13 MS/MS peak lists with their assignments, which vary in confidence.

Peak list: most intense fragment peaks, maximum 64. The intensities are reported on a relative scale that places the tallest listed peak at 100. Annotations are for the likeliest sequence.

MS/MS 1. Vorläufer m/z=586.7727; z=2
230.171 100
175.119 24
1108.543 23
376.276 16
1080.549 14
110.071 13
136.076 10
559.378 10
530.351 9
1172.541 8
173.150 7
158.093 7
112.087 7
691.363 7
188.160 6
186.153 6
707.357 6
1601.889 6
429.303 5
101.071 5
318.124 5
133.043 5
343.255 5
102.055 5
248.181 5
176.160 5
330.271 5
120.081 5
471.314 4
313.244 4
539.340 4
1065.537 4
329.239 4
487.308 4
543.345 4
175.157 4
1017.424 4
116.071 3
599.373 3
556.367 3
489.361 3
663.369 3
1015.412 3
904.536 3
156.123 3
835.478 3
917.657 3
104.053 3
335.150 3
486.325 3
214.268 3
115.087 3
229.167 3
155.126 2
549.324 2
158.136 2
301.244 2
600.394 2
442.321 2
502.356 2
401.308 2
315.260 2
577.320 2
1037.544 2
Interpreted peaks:
y1 +R	175.12
y2 +C(cam)	335.15
b1 +(tmt)-V	329.24
b3 +TM(ox)	577.32
b4 +N	691.36
y1-NH3	158.09
y2-NH3	318.12
a1	301.24
a3	549.32
a4	663.37
precursor	1172.54
imm M	104.05
imm R-NH3	112.09
imm C(cam)	133.04
tag ion	230.17
Candidate peptides:
#1 (tmt)-VTM(ox)NM(ox)C(cam)R (90%)
Elemental formula: C42[13C]4H82N13[15N]O15S3 | Protein match: Alpha-2-macroglobulin (A2M, Q7SIH1)

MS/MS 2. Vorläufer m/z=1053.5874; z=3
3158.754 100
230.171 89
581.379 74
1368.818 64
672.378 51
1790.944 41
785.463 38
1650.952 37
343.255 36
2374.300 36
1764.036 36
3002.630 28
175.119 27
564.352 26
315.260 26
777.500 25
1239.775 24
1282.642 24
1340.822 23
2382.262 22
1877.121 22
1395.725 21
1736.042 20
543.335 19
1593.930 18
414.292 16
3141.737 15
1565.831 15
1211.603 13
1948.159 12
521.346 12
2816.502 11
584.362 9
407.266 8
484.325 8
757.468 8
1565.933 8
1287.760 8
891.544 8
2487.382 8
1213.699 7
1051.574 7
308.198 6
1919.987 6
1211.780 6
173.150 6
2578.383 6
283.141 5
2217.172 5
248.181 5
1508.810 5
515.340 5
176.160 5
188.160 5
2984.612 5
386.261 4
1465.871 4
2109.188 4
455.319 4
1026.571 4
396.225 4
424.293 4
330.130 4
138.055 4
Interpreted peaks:
y1 +R	175.12
y4 +PLV	484.33
y5 +P	581.38
y7 +PV	777.50
y8 +N	891.54
y9 +C(cam)	1051.57
y10 +C(cam)	1211.60
y11 +A	1282.64
y12 +I	1395.73
y13 +I	1508.81
y14 +G	1565.83
y16 +PQ	1790.94
y17 +E	1919.99
y19 +PK(tmt)	2374.30
y20 +L	2487.38
y23 +AEE	2816.50
b1 +(tmt)-I	343.26
b2 +A	414.29
b3 +E	543.34
b4 +E	672.38
b5 +L	785.46
b7 +PK(tmt)	1239.78
b8 +E	1368.82
b9 +P	1465.87
b10 +Q	1593.93
b11 +G	1650.95
b12 +I	1764.04
b13 +I	1877.12
b14 +A	1948.16
b17 +C(cam)C(cam)N	2382.26
b19 +PV	2578.38
y5-NH3	564.35
a1	315.26
a3	515.34
a5	757.47
a7	1211.78
a8	1340.82
a10	1565.93
a12	1736.04
precursor	3158.75
int PQG	283.14
int PPL	308.20
int AEE	330.13
int PQGI	396.23
int VPPL	407.27
int PK(tmt)	455.32
int PK(tmt)E	584.36
tag ion	230.17
Candidate peptides:
#1 (tmt)-IAEELPK(tmt)EPQGIIAC(cam)C(cam)NPVPPLVR (99%)
Elemental formula: C135[13C]8H238N34[15N]2O39S2 | Protein match: Exosome complex component 10 (EXOSC10, Q01780)

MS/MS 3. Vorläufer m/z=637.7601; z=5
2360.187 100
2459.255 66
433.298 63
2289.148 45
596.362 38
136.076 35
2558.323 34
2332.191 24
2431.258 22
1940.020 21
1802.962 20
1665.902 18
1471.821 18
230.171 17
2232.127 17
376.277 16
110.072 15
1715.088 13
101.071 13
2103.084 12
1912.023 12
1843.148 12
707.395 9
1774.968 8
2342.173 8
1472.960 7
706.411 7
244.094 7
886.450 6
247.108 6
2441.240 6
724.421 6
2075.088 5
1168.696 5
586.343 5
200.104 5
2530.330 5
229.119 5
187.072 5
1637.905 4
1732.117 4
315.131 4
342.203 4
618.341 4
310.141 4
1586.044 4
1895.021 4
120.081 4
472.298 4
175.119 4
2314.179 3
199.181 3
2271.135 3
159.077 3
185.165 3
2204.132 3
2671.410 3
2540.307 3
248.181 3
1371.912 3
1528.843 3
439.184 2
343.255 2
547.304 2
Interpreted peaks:
y1 +R	175.12
y4 +VC(cam)L	547.30
y5 +A	618.34
b5	1371.91
b6 +T	1472.96
b7 +L	1586.04
b8 +E	1715.09
b9 +Q	1843.15
imm Q	101.07
tag ion	230.17
Candidate peptides:
#1 (tmt)-K(tmt)K(tmt)QIWTLEQPPDEAGSAAVC(cam)LR (90%)
Elemental formula: C133[13C]12H237N34[15N]3O40S | Protein match: Fascin (FSCN1, Q16658)

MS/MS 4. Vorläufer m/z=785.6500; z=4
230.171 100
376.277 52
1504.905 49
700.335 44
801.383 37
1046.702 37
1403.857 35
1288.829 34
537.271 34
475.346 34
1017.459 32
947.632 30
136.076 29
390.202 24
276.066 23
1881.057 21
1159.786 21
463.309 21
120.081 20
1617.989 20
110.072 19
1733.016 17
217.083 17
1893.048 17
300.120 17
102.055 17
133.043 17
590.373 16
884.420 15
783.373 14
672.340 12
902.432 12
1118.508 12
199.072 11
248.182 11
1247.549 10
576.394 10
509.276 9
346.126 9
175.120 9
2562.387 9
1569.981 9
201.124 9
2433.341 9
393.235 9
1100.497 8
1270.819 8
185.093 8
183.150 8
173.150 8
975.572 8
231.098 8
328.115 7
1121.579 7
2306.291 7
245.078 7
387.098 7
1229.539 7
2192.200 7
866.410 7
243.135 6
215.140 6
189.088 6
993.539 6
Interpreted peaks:
y1 +K(tmt)	376.28
y2 +V	475.35
y3 +D	590.37
y4 +K(tmt)	947.63
y5 +V	1046.70
y6 +I	1159.79
y7 +E	1288.83
y8 +D	1403.86
y9 +T	1504.91
y10 +L	1617.99
y11 +D	1733.02
y12 +C(cam)	1893.05
b1 +(tmt)-C(cam)	390.20
b2 +F	537.27
b3 +Y	700.34
b4 +T	801.38
b5 +T	902.43
b6 +D	1017.46
b7 +T	1118.51
b8 +E	1247.55
y7-H2O	1270.82
b4-H2O	783.37
b5-H2O	884.42
b7-H2O	1100.50
b8-H2O	1229.54
a2	509.28
a3	672.34
int TD-CO	189.09
int TD-H2O	199.07
int LT	215.14
int TD	217.08
int TE	231.10
int EI	243.14
int DE	245.08
int C(cam)D	276.07
int DTE-H2O	328.12
int DTE	346.13
imm E	102.06
imm F	120.08
imm C(cam)	133.04
imm Y	136.08
tag ion	230.17
Candidate peptides:
#1 (tmt)-C(cam)FYTTDTEC(cam)DLTDEIVK(tmt)DVK(tmt) (99%)
Elemental formula: C128[13C]12H222N27[15N]3O46S2 | Protein match: Tissue factor (F3, P13726)

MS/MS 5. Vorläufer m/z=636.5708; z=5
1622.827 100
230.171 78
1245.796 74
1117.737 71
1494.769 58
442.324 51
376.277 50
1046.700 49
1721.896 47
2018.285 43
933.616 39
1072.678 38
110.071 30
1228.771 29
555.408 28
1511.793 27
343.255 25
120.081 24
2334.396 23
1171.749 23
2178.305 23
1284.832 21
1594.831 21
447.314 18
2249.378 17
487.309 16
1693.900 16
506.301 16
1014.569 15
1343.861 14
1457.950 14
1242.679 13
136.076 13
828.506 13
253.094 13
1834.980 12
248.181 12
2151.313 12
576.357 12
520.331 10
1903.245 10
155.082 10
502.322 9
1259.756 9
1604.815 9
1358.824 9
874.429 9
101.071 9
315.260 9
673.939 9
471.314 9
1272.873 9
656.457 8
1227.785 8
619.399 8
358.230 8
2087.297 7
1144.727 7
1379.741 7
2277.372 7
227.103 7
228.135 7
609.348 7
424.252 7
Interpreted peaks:
y1 +K(tmt)	376.28
y2 +A	447.31
y3 +E	576.36
y4 +K(tmt)	933.62
y5 +I	1046.70
y6 +A	1117.74
y7 +Q	1245.80
y9 +LV	1457.95
b1 +(tmt)-I	343.26
b2 +V	442.32
b3 +I	555.41
b4 +T	656.46
b6 +GD	828.51
b8 +AD	1014.57
b10 +ID	1242.68
b11 +H	1379.74
b12 +D	1494.77
b13 +Q	1622.83
b14 +V	1721.90
b15 +L	1834.98
y7-H2O	1227.79
y7-NH3	1228.77
b13-H2O	1604.82
a1	315.26
a13	1594.83
a14	1693.90
int QV	228.14
int DH	253.09
int K(tmt)E	487.31
imm Q	101.07
imm H	110.07
tag ion	230.17
Candidate peptides:
#1 (tmt)-IVITGDADIDHDQVLVQAIK(tmt)EAK(tmt) (99%)
Elemental formula: C133[13C]12H243N32[15N]3O43 | Protein match: Protein 4.1 (EPB41, P11171)

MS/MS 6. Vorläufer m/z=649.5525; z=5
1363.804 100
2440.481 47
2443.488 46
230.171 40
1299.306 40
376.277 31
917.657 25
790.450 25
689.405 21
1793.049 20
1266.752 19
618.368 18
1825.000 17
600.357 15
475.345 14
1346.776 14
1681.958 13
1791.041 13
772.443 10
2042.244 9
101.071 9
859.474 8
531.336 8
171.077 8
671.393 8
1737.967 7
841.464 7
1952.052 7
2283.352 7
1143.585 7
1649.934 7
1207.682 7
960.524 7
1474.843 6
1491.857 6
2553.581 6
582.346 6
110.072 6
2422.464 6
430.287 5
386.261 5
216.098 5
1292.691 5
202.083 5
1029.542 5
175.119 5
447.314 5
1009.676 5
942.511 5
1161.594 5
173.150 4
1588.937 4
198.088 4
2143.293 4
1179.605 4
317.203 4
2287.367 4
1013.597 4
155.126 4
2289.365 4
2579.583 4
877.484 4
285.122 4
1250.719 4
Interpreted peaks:
y1 +K(tmt)	376.28
y2 +V	475.35
y7	1013.60
y9 +PR	1266.75
y10 +P	1363.80
y11 +Q	1491.86
y13 +AS	1649.93
y16 +QSS	1952.05
b1 +(tmt)-S	317.20
b2 +L	430.29
b3 +T	531.34
b4 +S	618.37
b5 +A	689.41
b6 +T	790.45
b7 +S	877.48
b10 +TSN	1179.61
b11 +I	1292.69
y10-NH3	1346.78
y11-NH3	1474.84
b4-H2O	600.36
b5-H2O	671.39
b6-H2O	772.44
b7-H2O	859.47
b8-H2O	960.52
b10-H2O	1161.59
int QS-H2O	198.09
int SN	202.08
int QS	216.10
imm Q	101.07
tag ion	230.17
Candidate peptides:
#1 (tmt)-SLTSATSTSNIQSSASQPPRPQQGQVK(tmt) (99%)
Elemental formula: C130[13C]8H233N39[15N]2O48 | Protein match: Nucleosome-remodeling factor subunit BPTF (BPTF, Q12830)

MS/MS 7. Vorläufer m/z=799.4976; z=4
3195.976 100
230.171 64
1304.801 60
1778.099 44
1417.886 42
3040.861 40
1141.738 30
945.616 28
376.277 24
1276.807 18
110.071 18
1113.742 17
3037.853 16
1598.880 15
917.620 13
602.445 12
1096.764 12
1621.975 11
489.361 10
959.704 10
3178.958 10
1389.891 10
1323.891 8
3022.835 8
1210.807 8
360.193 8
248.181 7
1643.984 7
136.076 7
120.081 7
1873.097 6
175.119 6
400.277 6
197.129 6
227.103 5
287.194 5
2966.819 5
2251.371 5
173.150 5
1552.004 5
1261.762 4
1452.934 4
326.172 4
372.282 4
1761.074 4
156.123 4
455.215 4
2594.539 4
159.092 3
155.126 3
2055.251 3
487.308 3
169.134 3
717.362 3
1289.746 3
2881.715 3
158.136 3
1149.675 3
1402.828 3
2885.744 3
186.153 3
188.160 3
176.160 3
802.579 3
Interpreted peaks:
y1 +K(tmt)	376.28
y2 +I	489.36
y3 +L	602.45
y4 +K(tmt)	959.70
y5 +H	1096.76
y6 +N	1210.81
y7 +L	1323.89
y8 +E	1452.93
y9 +V	1552.00
y11 +PE	1778.10
b1 +(tmt)-G	287.19
b2 +I	400.28
b3 +S	487.31
b5 +TK(tmt)	945.62
b7 +PV	1141.74
b8 +Y	1304.80
b9 +I	1417.89
b11 +PE	1643.98
y11-NH3	1761.07
a2	372.28
a5	917.62
a7	1113.74
a8	1276.81
a9	1389.89
int PV-CO	169.13
int PV	197.13
int PE	227.10
int PEV	326.17
int PVY	360.19
int PEVE	455.22
imm H	110.07
imm Y	136.08
tag ion	230.17
Candidate peptides:
#1 (tmt)-GISTK(tmt)PVYIPEVELNHK(tmt)LIK(tmt) (99%)
Elemental formula: C138[13C]16H256N30[15N]4O37 | Protein match: E3 ubiquitin/ISG15 ligase TRIM25 (TRIM25, Q14258)

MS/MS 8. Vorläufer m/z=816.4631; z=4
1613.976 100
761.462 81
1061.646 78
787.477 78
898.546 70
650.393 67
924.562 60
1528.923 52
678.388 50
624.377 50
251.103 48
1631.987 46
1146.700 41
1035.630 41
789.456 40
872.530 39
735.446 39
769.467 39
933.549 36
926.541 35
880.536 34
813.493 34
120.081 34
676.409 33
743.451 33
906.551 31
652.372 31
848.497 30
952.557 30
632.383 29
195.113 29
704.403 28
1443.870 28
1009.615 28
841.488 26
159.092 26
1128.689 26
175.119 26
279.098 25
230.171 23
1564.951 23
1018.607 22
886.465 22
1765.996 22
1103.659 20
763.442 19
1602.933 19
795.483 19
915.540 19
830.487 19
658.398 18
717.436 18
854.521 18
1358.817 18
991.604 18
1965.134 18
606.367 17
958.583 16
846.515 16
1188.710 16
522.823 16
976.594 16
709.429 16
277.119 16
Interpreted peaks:
y1 +R	175.12
y13	1965.13
b7	886.47
y9-H2O++	743.45
imm W	159.09
tag ion	230.17
Candidate peptides:
#1 (tmt)-GLWGGEGWILGQIYANNDK(tmt)LSK(tmt)R (60%)

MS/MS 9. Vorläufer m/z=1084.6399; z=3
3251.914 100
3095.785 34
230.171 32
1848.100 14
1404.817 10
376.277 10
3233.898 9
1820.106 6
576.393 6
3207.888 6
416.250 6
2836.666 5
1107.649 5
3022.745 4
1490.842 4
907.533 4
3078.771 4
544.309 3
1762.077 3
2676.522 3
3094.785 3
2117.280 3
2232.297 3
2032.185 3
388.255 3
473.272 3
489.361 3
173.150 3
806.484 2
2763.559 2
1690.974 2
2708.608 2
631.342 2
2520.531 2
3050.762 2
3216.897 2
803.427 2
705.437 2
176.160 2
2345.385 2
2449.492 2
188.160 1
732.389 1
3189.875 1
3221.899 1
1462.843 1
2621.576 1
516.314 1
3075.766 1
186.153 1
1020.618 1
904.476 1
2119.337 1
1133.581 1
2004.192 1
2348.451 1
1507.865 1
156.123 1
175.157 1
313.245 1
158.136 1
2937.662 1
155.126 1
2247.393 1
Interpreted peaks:
y1 +K(tmt)	376.28
y2 +L	489.36
y3 +S	576.39
y4 +E	705.44
y5 +T	806.48
y6 +T	907.53
y7 +I	1020.62
y8 +S	1107.65
y11 +PSI	1404.82
y12 +K(tmt)	1762.08
y13 +K(tmt)	2119.34
y14 +Q	2247.39
y15 +T	2348.45
y16 +T	2449.49
y17 +A	2520.53
y18 +T	2621.58
y19 +S	2708.61
y21 +GA	2836.67
b1 +(tmt)-W	416.25
b2 +G	473.27
b3 +A	544.31
b4 +S	631.34
b5 +T	732.39
b6 +A	803.43
b7 +T	904.48
b9 +TQ	1133.58
b10 +K(tmt)	1490.84
b11 +K(tmt)	1848.10
b13 +PS	2032.19
b15 +IS	2232.30
b16 +I	2345.39
b19 +TTE	2676.52
b20 +S	2763.56
a1	388.26
a3	516.31
a10	1462.84
a11	1820.11
a13	2004.19
precursor	3251.91
tag ion	230.17
Candidate peptides:
#1 (tmt)-WGASTATTQK(tmt)K(tmt)PSISITTESLK(tmt) (99%)
Elemental formula: C134[13C]16H251N31[15N]4O43 | Protein match: Apoptotic chromatin condensation inducer in the nucleus (ACIN1, Q9UKV3)

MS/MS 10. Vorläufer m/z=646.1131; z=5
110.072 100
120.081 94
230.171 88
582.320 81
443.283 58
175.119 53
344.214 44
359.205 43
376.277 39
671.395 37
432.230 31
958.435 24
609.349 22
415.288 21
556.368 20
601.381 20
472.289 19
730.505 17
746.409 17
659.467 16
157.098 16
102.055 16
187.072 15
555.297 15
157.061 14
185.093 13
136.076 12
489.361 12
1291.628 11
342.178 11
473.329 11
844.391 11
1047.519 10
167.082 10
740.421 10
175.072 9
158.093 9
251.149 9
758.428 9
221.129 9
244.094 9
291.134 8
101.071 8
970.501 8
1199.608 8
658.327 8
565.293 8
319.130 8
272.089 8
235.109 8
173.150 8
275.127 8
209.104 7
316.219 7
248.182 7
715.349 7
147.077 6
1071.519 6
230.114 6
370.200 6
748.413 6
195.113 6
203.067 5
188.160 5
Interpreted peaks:
y1 +R	175.12
y3 +PS	359.21
y4 +L	472.29
y5 +H	609.35
y6 +H	746.41
y8 +SH	970.50
y10 +TQ	1199.61
b1 +(tmt)-N	344.21
b2 +V	443.28
b3 +L	556.37
b4 +D	671.40
b5 +S	758.43
b8 +SSD	1047.52
y1-NH3	158.09
y3-NH3	342.18
b5-H2O	740.42
a1	316.22
a2	415.29
int SS-CO	147.08
int SS-H2O	157.06
int PS-CO	157.10
int PS-H2O	167.08
int SS	175.07
int PS	185.09
int GE	187.07
int DS	203.07
int TQ	230.11
int GEG	244.09
int HL	251.15
int HH	275.13
imm Q	101.07
imm E	102.06
imm H	110.07
imm F	120.08
tag ion	230.17
Candidate peptides:
#1 (tmt)-NVLDSSSDFPSSGEGATFTQSHHHLPSR (99%)
Elemental formula: C135[13C]4H209N40[15N]O48 | Protein match: Calmodulin-regulated spectrin-associated protein 2 (CAMSAP2, Q08AD1)

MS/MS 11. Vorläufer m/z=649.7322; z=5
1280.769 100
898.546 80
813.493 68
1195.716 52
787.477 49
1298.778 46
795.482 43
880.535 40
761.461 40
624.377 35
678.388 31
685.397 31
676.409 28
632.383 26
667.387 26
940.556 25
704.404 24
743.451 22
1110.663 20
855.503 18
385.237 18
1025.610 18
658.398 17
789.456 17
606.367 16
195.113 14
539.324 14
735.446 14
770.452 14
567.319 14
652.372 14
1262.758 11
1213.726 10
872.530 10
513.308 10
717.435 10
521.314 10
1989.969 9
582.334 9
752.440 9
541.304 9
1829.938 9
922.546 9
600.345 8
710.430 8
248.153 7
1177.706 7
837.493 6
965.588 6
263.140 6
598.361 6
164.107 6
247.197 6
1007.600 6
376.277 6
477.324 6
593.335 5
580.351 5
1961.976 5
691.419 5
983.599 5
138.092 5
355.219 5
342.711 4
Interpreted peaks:
y1 +K(tmt)	376.28
y2 +T	477.32
b11	1829.94
b12 +C(cam)	1989.97
a12	1961.98
Candidate peptides:
#1 (tmt)-DIDFLK(tmt)EEEHDC(cam)FLEEIM(ox)TK(tmt) (60%)

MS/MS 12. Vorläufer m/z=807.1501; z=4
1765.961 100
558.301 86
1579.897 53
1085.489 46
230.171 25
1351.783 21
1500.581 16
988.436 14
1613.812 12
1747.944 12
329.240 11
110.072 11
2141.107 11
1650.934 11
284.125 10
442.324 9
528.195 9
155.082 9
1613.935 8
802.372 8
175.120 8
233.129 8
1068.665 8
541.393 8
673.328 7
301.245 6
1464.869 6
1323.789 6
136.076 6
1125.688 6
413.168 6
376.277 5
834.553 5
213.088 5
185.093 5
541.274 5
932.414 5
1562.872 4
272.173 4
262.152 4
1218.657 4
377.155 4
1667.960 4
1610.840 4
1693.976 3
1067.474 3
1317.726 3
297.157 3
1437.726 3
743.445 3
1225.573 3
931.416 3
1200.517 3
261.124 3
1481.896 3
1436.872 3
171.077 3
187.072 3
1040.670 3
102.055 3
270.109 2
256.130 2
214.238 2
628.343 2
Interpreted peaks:
y1 +R	175.12
y2 +S	262.15
y5 +PAQ	558.30
y6 +D	673.33
y7 +E	802.37
y8 +E	931.42
y9 +G	988.44
y10 +P	1085.49
y11 +D	1200.52
b1 +(tmt)-V	329.24
b2 +L	442.32
b3 +V	541.39
b5 +HR	834.55
b7 +PH	1068.67
b8 +G	1125.69
b10 +PE	1351.78
b11 +L	1464.87
b12 +D	1579.90
b13 +A	1650.93
b14 +D	1765.96
b17 +PYD	2141.11
y5-NH3	541.27
y10-H2O	1067.47
b12-NH3	1562.87
b14-H2O	1747.94
a1	301.25
a7	1040.67
a10	1323.79
a11	1436.87
int GP	155.08
int DP-CO	185.09
int DA	187.07
int DP	213.09
int PY-CO	233.13
int PY	261.12
int DPG	270.11
int GPE	284.13
int PAQ	297.16
int PGEE	413.17
int PGEED	528.20
imm E	102.06
imm H	110.07
imm Y	136.08
tag ion	230.17
Candidate peptides:
#1 (tmt)-VLVHRPHGPELDADPYDPGEEDPAQSR (99%)
Elemental formula: C137[13C]4H214N39[15N]O47 | Protein match: Nucleolar complex protein 4 homolog (NOC4L, Q9BVI4)

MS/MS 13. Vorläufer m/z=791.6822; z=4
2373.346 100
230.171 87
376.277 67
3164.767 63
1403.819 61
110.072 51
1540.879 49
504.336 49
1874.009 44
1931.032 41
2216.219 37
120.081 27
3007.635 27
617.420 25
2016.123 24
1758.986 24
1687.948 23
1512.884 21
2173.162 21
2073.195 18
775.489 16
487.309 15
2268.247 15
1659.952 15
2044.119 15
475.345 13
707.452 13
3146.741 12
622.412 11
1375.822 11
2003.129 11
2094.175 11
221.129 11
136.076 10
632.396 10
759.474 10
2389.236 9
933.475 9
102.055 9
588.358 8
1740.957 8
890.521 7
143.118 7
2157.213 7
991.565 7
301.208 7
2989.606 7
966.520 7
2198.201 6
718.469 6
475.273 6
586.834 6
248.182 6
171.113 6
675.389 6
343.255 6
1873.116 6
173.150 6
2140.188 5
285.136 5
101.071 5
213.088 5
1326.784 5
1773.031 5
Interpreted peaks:
y1 +K(tmt)	376.28
y2 +Q	504.34
y3 +L	617.42
y4 +T	718.47
y5 +G	775.49
y6 +D	890.52
y7 +T	991.57
b1 +(tmt)-A	301.21
b3 +SS	475.27
b4 +L	588.36
b5 +S	675.39
b7 +EE	933.48
b9 +LK(tmt)	1403.82
b10 +H	1540.88
b11 +F	1687.95
b12 +A	1758.99
b13 +D	1874.01
b14 +G	1931.03
b15 +L	2044.12
b16 +E	2173.16
b18 +TD	2389.24
y2-NH3	487.31
a9	1375.82
a10	1512.88
a11	1659.95
a15	2016.12
int GL-CO	143.12
int GL	171.11
int HF	285.14
imm Q	101.07
imm E	102.06
imm H	110.07
imm F	120.08
tag ion	230.17
Candidate peptides:
#1 (tmt)-ASSLSEELK(tmt)HFADGLETDGTLQK(tmt) (99%)
Elemental formula: C130[13C]12H230N31[15N]3O46 | Protein match: Kinetochore-associated protein DSN1 homolog (DSN1, Q9H410)

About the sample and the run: In terms of species, the sample is from Homo sapiens. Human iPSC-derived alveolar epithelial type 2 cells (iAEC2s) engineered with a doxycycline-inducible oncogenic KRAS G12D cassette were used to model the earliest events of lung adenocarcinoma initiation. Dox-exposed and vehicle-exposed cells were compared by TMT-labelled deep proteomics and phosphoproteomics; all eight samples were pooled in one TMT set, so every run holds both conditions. Proteins were proteolysed with trypsin. MS instrument: Q Exactive HF-X. The peak lists were processed by MaxQuant, which moves fragments of known charge to their 1+ m/z.